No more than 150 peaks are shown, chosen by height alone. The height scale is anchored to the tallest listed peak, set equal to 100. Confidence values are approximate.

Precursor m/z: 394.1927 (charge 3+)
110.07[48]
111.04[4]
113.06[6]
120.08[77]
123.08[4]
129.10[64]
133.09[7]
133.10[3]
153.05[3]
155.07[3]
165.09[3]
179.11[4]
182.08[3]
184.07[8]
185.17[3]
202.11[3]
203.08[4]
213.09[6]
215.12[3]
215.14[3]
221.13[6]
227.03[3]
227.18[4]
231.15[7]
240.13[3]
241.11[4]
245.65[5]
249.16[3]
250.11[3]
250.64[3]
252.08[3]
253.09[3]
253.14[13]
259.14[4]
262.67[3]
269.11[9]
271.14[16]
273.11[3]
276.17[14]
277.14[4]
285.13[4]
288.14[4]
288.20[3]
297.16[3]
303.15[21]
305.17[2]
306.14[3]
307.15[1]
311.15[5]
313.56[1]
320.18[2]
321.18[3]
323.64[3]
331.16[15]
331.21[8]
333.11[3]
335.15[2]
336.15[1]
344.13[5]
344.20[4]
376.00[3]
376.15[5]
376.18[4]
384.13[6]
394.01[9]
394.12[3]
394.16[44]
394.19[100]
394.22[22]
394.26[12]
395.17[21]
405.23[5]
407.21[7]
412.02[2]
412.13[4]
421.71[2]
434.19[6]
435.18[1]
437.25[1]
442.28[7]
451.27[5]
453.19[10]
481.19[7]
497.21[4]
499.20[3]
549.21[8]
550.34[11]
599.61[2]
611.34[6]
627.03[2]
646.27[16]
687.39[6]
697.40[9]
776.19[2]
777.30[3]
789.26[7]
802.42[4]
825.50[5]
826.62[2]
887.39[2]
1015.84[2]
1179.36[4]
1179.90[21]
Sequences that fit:
1. KFKMPDMHF [99%]
Formula: C55H81N13O12S2; Monoisotopic mass: 1179.5569 Da; Backbone bonds with an ion: 6 of 8; Taxon: Homo sapiens; Neutral mass: 1179.556 Da; Order not fixed by the main ion series: K1-F2, H8-F9
Assigned peaks: imm. H (110.07), imm. F (120.08), b2-NH3 (259.14), b2 (276.17), y2-H2O (285.13), y2 (303.15), y5^2+ (323.64), int(MPD) (344.13), int(DMH) (384.13), precursor^3+ (394.19), int(FKM) (407.21), y3 (434.19), int(PDMH) (481.19), y4 (549.21), y5 (646.27), y6 (777.30), y7-H2O (887.39)

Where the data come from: The biological material was derived from Homo sapiens. Experimental condition: material: lung tumor tissue; clinical group: non-small cell lung carcinoma; extract: MHC class I immunoprecipitation (W6/32), eluted peptides. Digestion: none; peptides measured without protease treatment. Measurements were performed with orbitrap as the instrument.